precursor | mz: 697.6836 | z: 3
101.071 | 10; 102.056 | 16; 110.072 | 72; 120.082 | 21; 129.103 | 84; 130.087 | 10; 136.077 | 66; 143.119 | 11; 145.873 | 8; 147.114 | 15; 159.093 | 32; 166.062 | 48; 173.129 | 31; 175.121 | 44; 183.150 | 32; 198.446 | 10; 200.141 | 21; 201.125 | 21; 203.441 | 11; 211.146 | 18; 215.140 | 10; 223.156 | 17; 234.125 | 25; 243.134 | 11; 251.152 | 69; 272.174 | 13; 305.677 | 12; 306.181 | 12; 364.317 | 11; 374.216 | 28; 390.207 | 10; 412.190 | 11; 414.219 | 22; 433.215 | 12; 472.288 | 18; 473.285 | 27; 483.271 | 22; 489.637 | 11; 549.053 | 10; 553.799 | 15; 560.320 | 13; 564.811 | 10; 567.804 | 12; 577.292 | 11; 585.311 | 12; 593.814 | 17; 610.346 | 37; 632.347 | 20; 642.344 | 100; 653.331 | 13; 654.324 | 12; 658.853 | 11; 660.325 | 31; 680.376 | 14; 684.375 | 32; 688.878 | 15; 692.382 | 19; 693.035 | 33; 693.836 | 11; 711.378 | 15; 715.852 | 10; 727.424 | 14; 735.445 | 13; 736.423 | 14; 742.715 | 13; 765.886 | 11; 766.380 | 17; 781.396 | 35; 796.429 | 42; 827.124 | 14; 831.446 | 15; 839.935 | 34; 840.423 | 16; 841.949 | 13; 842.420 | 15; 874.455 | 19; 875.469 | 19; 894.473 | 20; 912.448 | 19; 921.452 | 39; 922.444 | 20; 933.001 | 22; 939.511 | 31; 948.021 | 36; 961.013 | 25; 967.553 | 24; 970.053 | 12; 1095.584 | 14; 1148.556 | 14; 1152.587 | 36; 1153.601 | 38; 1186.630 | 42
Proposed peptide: IHYFTNYGEGIWHVAQR, confident, 99%
Mass error: +8.0 ppm | Explained intensity: 31% | Bond coverage: 10 of 16 | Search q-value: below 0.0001 | Residues the ladder does not order: I1-H2, T5-Y7, E9-I11, A15-Q16
Peak assignments:
175.121	y1+
374.216	y3+
473.285	y4+
610.346	y5+
305.677	y5++
796.429	y6+
1095.584	y9+
1152.587	y10+
765.886	y13++
251.152	b2+
414.219	b3+
390.207	y6-NH3++
567.804	y10-H2O++
912.448	y15-NH3++
223.156	a2+
412.190	internal YFT
101.071	Imm-Q
102.056	Imm-E
110.072	Imm-H
120.082	Imm-F
136.077	Imm-Y
159.093	Imm-W
766.380	y13++ 13C

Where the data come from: Organism: Acididesulfobacillus acetoxydans. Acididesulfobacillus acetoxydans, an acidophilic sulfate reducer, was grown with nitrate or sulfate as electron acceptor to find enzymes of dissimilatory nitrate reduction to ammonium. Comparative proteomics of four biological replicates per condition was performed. Conditions of this sample: strain: DSM 29876; material: cells; medium: anoxic basal medium with glycerol and yeast extract; time: mid-exponential phase; treatment: nitrate as electron acceptor (20 mM nitrate). The protease here was trypsin. Instrument used: Orbitrap Exploris 480. Fragmentation used: HCD.